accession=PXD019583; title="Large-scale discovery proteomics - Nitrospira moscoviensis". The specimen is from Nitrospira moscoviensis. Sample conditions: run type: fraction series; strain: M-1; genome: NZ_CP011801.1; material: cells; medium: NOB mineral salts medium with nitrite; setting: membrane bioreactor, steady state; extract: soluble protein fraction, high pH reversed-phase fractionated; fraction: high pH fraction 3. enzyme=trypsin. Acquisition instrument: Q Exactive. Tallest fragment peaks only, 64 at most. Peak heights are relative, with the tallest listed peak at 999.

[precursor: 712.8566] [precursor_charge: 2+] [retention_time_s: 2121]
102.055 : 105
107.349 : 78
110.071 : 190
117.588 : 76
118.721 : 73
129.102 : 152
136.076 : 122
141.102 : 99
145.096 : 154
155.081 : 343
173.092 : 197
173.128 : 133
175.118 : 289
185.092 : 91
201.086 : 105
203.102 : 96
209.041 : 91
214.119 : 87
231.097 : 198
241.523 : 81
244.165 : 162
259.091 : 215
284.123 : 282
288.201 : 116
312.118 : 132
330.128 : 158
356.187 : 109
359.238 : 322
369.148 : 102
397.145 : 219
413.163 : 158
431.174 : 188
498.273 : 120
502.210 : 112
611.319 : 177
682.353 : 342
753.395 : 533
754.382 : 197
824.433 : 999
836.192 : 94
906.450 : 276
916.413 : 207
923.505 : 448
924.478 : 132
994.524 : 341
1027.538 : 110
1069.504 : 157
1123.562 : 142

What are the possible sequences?
ATEEAVAAAHDALR
Est. probability: 99%
Also possible: nothing close

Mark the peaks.
102.06 imm E, 110.07 imm H, 145.10 a2, 155.08 b2-H2O, 173.09 b2, 175.12 y1, 201.09 internal-EA, 203.10 internal-TE-CO, 214.12 internal-AAA, 231.10 internal-TE, 259.09 internal-EE, 284.12 b3-H2O, 288.20 y2, 312.12 internal-EEA-H2O, 330.13 internal-EEA, 359.24 y3, 413.16 b4-H2O, 431.17 b4, 502.21 b5, 611.32 y5, 682.35 y6, 753.40 y7, 824.43 y8, 923.51 y9, 994.52 y10

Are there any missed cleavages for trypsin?
No.

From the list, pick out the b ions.
b2, b4 and b5.

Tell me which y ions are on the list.
y1, y2, y3, y5, y6, y7, y8, y9 and y10.

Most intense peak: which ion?
m/z 824.433 corresponds to y8, i.e. the last 8 residues (AAAHDALR), charge 1+.